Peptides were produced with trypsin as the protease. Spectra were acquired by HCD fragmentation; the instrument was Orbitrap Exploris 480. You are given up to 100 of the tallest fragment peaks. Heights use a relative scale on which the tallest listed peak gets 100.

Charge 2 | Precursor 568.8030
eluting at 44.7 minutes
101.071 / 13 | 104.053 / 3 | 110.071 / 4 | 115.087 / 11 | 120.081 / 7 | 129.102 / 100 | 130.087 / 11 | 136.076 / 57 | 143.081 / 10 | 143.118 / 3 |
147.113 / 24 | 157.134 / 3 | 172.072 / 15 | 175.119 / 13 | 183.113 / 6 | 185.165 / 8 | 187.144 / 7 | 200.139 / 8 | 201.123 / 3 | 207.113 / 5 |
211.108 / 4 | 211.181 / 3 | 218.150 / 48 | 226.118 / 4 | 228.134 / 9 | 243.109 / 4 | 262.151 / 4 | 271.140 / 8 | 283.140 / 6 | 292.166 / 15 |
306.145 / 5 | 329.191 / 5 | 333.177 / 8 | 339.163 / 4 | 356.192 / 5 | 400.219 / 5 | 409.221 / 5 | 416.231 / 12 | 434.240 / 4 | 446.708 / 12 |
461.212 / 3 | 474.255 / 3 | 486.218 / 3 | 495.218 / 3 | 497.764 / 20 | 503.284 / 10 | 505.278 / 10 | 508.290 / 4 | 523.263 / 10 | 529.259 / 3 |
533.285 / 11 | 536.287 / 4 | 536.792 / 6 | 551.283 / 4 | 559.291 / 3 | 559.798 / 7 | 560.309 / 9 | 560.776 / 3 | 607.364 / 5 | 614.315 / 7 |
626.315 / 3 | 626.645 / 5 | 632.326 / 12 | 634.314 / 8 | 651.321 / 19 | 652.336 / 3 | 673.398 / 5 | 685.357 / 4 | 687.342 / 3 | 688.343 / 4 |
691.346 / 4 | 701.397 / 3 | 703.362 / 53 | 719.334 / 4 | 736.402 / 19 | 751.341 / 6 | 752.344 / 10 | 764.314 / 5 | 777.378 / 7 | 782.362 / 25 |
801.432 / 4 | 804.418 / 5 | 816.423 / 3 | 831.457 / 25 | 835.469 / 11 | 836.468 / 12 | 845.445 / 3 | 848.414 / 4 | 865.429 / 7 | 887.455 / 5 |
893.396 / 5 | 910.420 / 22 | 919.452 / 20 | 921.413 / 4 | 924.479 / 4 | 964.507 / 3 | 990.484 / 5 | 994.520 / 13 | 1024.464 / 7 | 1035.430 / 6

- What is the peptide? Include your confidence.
  AAYKAEGIDAK
ID confidence: near certain, 99%

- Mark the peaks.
  147.113 = y1, 218.150 = y2, 333.177 = y3, 503.284 = y5, 632.326 = y6, 703.362 = y7, 831.457 = y8, 416.231 = y8++, 994.520 = y9, 497.764 = y9++, 533.285 = y10++, 143.081 = b2, 306.145 = b3, 434.240 = b4, 505.278 = b5, 634.314 = b6, 691.346 = b7, 804.418 = b8, 919.452 = b9, 990.484 = b10, 129.102 = y1-H2O, 130.087 = y1-NH3, 200.139 = y2-H2O, 201.123 = y2-NH3, 614.315 = y6-H2O, 685.357 = y7-H2O, 115.087 = a2, 559.798 = p-H2O++, 292.166 = internal-YK, 136.076 = Imm-Y

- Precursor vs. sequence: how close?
  The error is +3.6 ppm, given a calculated m/z of 568.8009.

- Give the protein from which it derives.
  Gluconate 5-dehydrogenase (DWW10_09635, A0A412YBI6, Bacteroides intestinalis), residues 50 to 60 (not unique: other genes encoding it, 2).

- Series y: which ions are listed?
  y1, y2, y3, y5, y6, y7, y8, y9 and y10.

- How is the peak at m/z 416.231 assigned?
  The peak at m/z 416.231 is y8++: the last 8 residues (KAEGIDAK), charge 2+.